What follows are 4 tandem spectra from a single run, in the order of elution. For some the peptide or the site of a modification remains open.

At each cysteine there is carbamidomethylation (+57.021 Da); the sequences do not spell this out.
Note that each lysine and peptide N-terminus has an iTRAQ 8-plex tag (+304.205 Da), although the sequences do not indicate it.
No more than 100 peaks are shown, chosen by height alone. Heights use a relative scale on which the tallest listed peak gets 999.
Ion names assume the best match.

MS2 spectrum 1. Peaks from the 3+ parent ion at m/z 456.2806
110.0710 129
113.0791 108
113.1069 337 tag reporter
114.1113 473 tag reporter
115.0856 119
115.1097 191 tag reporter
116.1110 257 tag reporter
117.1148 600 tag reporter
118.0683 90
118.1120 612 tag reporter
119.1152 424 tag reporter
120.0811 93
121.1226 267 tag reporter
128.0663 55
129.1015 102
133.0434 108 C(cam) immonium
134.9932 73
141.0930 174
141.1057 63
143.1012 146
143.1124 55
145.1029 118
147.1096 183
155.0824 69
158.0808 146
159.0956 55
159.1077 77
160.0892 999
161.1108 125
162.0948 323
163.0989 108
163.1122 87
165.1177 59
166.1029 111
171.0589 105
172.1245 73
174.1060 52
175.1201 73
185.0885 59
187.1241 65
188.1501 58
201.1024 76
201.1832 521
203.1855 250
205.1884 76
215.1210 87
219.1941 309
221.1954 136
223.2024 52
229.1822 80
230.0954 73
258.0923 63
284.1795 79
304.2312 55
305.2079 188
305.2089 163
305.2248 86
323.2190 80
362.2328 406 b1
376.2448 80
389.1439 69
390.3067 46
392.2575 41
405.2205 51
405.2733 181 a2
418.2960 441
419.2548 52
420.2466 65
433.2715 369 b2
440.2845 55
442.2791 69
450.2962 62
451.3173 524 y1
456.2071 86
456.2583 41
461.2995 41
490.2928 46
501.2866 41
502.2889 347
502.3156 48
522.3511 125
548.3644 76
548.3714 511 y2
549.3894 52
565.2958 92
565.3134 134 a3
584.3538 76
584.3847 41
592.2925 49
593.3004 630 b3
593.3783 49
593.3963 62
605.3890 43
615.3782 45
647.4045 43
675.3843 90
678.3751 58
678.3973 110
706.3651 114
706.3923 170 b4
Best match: GACLLPK
Certainty: fair

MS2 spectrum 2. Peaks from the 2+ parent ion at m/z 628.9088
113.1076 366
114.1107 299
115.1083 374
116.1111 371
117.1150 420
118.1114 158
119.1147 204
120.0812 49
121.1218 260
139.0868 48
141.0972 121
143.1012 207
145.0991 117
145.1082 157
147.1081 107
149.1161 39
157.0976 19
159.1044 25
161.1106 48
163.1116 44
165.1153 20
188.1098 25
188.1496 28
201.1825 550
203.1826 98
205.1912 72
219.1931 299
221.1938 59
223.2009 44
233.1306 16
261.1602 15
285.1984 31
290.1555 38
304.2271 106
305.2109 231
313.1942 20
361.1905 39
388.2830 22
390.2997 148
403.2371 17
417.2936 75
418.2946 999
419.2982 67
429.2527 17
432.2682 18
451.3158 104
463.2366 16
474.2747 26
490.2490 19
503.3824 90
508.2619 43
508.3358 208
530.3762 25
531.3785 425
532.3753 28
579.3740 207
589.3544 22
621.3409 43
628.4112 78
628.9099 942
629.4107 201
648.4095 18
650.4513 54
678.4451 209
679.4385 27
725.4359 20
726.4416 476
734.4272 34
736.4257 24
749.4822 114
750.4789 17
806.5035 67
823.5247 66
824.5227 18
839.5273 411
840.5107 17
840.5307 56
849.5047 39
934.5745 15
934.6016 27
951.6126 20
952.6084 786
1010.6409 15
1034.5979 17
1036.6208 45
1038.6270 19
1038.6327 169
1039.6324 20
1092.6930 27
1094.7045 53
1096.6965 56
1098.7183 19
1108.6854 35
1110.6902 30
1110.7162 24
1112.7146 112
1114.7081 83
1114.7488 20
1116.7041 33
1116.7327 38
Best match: no peptide assigned

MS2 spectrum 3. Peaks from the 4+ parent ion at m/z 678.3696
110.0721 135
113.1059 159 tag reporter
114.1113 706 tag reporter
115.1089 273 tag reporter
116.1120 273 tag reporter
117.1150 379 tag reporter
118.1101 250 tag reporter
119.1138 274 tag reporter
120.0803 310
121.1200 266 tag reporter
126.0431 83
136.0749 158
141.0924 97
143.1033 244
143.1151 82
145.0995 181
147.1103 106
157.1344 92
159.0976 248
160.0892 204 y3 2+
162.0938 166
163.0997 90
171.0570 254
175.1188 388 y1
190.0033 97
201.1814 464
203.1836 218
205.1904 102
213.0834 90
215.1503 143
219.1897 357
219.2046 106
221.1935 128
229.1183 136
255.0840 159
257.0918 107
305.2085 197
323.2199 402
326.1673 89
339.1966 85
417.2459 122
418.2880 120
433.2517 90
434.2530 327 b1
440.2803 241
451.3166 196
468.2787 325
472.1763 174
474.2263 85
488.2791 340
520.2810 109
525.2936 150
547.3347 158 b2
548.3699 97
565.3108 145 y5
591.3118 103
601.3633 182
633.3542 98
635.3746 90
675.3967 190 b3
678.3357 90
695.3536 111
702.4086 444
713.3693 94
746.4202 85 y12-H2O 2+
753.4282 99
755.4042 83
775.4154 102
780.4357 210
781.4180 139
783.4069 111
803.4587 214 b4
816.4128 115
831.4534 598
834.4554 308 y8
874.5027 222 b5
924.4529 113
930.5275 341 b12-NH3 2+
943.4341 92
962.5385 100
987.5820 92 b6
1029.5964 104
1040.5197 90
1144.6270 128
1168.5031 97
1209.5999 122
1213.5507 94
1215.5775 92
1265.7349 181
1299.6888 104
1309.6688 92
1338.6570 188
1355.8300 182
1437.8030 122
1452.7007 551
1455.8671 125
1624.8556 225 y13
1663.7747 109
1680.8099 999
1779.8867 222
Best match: EIQQALVDAGDKPATFVGSR
Certainty: good

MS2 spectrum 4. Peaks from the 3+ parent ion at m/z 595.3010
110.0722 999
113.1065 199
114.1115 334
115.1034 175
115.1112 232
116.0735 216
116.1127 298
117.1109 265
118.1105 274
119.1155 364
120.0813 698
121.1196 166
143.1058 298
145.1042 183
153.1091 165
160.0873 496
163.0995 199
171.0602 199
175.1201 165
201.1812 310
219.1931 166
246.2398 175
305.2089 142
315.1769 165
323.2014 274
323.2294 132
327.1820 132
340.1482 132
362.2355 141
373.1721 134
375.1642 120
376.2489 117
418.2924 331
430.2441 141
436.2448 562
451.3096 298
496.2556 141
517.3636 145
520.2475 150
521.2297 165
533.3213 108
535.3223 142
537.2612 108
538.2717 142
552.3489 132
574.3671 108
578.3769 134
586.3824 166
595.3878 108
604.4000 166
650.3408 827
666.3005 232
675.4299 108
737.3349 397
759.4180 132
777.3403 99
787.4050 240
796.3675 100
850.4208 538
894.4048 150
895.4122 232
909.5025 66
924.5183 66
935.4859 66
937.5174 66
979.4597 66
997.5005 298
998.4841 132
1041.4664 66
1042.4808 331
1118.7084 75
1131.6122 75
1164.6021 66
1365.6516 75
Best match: no confident match

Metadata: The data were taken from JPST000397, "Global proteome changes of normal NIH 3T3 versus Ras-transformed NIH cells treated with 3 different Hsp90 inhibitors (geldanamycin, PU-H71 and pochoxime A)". Derived from Mus musculus. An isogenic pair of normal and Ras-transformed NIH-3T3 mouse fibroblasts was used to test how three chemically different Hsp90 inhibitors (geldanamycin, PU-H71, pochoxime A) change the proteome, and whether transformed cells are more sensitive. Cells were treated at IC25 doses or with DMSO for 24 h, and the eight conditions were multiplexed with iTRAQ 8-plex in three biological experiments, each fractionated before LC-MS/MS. Conditions of this sample: material: cultured fibroblast cells; time: 24 h treatment; medium: DMEM with 10% fetal bovine serum; mixed in run: normal NIH-3T3 and Ras-transformed NIH-3T3 cells treated with vehicle (DMSO), geldanamycin, PU-H71 or pochoxime A. Protease for the digest: trypsin. The instrument in this experiment was TripleTOF 5600.